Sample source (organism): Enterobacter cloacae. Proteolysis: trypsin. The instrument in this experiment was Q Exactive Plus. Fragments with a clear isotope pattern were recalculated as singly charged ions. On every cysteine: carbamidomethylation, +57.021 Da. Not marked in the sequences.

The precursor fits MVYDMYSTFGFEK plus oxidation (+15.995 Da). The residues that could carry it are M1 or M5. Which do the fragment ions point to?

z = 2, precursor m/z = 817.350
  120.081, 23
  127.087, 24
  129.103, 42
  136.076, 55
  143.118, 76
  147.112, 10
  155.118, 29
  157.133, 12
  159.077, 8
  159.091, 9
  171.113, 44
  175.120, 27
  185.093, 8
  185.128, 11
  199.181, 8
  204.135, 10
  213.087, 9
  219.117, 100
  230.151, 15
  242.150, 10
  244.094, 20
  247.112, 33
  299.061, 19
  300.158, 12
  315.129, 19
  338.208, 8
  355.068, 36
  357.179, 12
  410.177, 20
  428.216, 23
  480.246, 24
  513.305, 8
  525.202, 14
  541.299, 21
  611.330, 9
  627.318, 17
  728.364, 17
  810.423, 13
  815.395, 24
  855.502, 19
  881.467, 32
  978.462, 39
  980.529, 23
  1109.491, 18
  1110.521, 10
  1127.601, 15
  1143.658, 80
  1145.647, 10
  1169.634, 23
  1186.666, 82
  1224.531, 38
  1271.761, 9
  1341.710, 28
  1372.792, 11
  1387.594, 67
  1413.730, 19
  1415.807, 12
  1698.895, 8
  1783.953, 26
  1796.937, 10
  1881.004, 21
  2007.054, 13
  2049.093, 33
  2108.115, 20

Compatible with b2 at 247.112, y10 at 1224.531 and y11 at 1387.594: M1. Not compatible: M5. The residue carrying it is M1: M[Oxidation]VYDMYSTFGFEK.

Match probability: 0.99
Matched peaks: immonium F at 120.081; y1-H2O at 129.103; immonium Y at 136.076; y1 at 147.112; a2 at 219.117; b2 at 247.112; b3 at 410.177; y4 at 480.246; b4 at 525.202; y5 at 627.318; y6 at 728.364; y7 at 815.395; y8 at 978.462; y9 at 1109.491; y10 at 1224.531; y11 at 1387.594